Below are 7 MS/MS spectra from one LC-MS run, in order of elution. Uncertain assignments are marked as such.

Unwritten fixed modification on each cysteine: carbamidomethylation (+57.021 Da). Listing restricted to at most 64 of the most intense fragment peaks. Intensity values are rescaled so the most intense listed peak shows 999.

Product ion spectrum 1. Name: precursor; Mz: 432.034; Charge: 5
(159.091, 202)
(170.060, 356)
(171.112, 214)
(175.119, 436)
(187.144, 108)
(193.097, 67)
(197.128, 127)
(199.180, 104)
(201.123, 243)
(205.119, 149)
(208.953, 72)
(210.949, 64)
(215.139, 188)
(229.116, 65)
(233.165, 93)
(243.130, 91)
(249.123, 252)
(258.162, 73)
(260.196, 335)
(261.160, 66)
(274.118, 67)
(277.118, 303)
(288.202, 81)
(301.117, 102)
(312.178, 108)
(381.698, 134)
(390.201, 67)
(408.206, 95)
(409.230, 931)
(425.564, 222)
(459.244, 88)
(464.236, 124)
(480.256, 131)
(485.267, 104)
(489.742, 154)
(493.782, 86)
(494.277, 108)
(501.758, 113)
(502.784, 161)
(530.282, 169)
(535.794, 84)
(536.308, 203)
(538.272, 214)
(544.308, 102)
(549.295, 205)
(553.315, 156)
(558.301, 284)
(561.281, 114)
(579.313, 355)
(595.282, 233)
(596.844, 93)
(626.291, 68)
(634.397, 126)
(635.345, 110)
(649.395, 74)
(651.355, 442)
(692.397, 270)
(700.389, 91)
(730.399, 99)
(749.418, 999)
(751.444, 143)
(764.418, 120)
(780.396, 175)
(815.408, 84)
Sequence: LTGLHAHIGSQIFELEPHR with an M+1 precursor (confident, 99%)
Explained peaks:
175.119,y1
187.144,a2
197.128,b2-H2O
205.119,y3++
215.139,b2
312.178,y2
381.698,y6-H2O++
390.201,internal IFE
409.230,y3
459.244,internal LHAH
464.236,y7++
485.267,b10-H2O++
538.272,y4
549.295,b11-H2O++
558.301,b11++
651.355,y5
730.399,b7
780.396,y6

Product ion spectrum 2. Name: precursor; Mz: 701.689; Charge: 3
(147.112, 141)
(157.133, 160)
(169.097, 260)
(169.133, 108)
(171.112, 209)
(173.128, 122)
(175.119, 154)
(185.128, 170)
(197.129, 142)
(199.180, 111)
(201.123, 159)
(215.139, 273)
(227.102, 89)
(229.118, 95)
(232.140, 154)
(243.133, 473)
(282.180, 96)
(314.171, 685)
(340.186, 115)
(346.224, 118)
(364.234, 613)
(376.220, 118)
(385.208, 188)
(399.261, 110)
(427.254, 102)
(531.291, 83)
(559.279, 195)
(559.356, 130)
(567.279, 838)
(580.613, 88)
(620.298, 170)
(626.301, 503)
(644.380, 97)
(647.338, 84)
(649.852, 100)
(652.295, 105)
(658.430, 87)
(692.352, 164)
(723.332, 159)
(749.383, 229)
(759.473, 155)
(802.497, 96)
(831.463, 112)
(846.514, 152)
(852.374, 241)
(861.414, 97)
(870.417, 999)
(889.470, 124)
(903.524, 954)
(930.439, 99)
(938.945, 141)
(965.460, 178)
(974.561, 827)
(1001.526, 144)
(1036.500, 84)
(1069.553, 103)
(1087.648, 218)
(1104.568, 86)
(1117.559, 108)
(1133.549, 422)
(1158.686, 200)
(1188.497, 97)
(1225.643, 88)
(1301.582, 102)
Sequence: LLHPELVIDDASSLSDTQK plus a sodium ion in place of a proton (+21.982 Da), site not determined (possible, 40%) or another sequence or form (possible, 60%)
Explained peaks:
147.112,y1
199.180,a2
346.224,b3-H2O
364.234,b3
376.220,y3
580.613,y16+++
626.301,y17+++
861.414,y16-H2O++
870.417,y16++
930.439,y17-NH3++
938.945,y17++
1188.497,y11
1301.582,y12

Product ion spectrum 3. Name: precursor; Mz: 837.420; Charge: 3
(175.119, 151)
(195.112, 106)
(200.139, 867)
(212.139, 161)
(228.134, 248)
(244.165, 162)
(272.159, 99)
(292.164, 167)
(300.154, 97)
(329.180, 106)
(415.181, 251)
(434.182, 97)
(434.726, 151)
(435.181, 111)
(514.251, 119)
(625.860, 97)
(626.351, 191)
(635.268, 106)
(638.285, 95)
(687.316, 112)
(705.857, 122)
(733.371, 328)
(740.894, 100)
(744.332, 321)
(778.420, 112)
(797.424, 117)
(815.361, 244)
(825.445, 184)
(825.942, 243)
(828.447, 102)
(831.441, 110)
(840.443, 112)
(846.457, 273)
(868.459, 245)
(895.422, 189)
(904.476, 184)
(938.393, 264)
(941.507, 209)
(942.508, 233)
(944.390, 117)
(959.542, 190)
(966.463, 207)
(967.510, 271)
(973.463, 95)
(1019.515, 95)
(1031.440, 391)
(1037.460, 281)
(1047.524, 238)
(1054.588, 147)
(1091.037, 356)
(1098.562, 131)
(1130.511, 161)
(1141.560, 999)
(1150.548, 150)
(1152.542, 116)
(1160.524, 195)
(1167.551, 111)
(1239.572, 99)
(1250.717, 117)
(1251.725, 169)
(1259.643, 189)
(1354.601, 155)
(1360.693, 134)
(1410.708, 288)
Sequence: VHTSTATVAVMPEADAVEVQLDPK with an M+2 precursor (possible, 40%) or another sequence or form (possible, 60%)
Explained peaks:
244.165,y2
434.726,b9++
705.857,y13++
797.424,b8
828.447,y7
868.459,b9
967.510,b10
1098.562,b11
1410.708,y13

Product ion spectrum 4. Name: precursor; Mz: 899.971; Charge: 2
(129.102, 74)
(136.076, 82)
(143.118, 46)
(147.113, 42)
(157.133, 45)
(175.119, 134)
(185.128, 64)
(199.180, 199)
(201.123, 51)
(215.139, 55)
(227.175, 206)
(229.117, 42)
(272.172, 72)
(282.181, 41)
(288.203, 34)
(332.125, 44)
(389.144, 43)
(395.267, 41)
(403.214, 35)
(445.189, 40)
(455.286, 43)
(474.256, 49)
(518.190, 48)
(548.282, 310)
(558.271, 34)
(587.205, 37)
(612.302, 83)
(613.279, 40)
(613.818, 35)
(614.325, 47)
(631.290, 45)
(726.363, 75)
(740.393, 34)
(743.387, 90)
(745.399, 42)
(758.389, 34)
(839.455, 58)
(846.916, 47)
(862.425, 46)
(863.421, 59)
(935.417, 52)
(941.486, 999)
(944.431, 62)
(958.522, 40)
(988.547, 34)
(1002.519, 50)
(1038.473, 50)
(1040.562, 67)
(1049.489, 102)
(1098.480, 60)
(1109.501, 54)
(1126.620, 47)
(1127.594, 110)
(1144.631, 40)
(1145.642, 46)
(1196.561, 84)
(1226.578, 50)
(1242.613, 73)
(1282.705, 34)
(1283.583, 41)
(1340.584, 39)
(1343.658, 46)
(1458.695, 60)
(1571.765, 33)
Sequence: LLLDTDSVPTPSGVMPR with an M+1 precursor (confident, 99%)
Explained peaks:
175.119,y1
199.180,a2
201.123,internal LD-CO
227.175,b2
229.117,internal LD
272.172,y2
403.214,y3
445.189,internal LDTD
455.286,b4
726.363,y7-NH3
740.393,b7-H2O
743.387,y7
758.389,b7
839.455,b8-H2O
941.486,y9
1040.562,y10
1127.594,y11
1242.613,y12
1343.658,y13
1458.695,y14
1571.765,y15

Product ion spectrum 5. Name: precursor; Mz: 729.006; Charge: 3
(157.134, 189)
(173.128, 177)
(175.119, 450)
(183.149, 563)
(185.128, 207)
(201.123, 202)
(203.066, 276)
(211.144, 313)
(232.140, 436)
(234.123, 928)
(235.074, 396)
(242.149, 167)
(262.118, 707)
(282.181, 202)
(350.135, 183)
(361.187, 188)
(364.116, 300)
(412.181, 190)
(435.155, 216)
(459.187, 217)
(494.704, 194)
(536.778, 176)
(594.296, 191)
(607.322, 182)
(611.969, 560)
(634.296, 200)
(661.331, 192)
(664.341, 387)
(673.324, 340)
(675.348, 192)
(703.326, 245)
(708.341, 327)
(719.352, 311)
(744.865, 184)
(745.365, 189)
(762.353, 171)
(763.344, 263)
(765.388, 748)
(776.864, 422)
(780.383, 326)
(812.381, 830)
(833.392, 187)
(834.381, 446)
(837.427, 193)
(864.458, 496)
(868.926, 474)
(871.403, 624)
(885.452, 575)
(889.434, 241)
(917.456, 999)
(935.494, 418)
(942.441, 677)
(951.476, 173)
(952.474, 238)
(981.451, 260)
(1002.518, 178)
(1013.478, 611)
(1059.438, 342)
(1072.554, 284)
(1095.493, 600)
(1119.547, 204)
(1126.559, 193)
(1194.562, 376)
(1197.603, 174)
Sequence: AM[+31.9898]EAPAAGDAAALAAYNNTFGR (probable, 90%)
Explained peaks:
175.119,y1
232.140,y2
235.074,b2
364.116,b3
412.181,internal PAAGD
435.155,b4
594.296,y5
661.331,y13-H2O++
708.341,y6
871.403,y7
942.441,y8
1013.478,y9
1059.438,b12
1126.559,y10
1197.603,y11

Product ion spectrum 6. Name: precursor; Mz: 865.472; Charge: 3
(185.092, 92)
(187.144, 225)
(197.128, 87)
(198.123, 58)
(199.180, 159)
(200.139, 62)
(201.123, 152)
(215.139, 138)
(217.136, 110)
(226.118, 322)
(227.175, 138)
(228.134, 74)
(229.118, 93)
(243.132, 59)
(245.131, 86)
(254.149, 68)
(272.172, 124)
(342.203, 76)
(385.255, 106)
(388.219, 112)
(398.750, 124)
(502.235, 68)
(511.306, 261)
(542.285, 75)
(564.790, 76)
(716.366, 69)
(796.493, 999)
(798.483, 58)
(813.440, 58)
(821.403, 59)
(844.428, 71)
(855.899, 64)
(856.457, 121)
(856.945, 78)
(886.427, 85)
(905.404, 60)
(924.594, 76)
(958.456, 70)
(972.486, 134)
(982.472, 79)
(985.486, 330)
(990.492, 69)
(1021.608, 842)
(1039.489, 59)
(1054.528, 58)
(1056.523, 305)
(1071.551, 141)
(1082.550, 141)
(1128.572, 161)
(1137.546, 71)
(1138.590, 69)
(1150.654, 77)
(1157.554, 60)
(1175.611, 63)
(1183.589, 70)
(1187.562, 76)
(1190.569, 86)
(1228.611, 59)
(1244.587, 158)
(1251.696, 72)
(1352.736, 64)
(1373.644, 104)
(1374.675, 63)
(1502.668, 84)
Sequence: LMAGETLQQVGLTTEPQPPLQTIK with an M+1 precursor (confident, 99%)
Explained peaks:
187.144,internal TL-CO
197.128,internal TL-H2O
198.123,internal PQ-CO
200.139,internal QV-CO
215.139,internal TL
217.136,a2
226.118,internal PQ
228.134,internal QV
245.131,b2
398.750,y7++
502.235,b5
511.306,y9++
716.366,b7
796.493,y7
844.428,b8
972.486,b9
1021.608,y9
1054.528,b10-NH3
1071.551,b10
1128.572,b11
1150.654,y10
1251.696,y11
1352.736,y12

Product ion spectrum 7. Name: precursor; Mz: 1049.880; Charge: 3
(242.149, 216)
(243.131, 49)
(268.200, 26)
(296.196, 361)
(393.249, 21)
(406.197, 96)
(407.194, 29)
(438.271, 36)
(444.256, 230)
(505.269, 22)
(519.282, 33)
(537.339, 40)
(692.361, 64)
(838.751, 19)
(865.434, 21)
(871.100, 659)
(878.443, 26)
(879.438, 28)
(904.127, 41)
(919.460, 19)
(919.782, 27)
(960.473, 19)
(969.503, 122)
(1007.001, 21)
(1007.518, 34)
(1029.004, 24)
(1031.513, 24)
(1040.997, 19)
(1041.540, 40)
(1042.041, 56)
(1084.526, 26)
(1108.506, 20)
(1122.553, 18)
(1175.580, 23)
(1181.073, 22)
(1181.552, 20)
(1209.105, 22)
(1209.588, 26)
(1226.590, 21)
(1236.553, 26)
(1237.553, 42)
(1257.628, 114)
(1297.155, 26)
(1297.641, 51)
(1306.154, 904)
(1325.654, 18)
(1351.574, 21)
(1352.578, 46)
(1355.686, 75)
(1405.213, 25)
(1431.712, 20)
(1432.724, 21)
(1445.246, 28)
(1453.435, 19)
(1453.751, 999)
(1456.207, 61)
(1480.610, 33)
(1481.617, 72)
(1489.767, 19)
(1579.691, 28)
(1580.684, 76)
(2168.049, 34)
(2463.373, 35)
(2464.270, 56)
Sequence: unknown

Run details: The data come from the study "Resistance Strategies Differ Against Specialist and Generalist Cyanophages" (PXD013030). Enzyme used for proteolysis: trypsin. Spectra were recorded on Q Exactive using HCD fragmentation.